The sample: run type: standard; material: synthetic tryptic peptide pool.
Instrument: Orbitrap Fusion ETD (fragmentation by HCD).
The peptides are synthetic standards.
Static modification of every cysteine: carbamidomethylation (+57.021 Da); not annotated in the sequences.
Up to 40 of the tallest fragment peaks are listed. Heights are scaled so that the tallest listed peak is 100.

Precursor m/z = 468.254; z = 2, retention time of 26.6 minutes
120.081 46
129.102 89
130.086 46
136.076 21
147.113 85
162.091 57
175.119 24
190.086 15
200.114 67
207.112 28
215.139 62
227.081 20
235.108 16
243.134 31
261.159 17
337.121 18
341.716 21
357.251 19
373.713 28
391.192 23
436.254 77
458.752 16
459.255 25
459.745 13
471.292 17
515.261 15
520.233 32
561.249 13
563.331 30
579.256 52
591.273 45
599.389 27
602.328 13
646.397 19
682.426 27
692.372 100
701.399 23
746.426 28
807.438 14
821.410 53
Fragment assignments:
mz,ion
147.113,y1
357.251,y3
471.292,y4
599.389,y5
746.426,y6
373.713,y6++
190.086,b1
337.121,b2
579.256,b4
129.102,y1-H2O
130.086,y1-NH3
682.426,y6-CH4SO
341.716,y6-CH4SO++
515.261,b4-CH4SO
561.249,b4-H2O
162.091,a1
436.254,precursor-CH4SO++
459.255,precursor-H2O++
459.745,precursor-NH3++
120.081,immonium F
Peptide candidates:
- (ac)-FM(ox)KNPIK (prob. 85%)
Monoisotopic mass: 934.4946 Da; Share of listed intensity explained: 52%; Cleavages seen: 5 of 6; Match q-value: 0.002; Order not shown by the fragments: P5-I6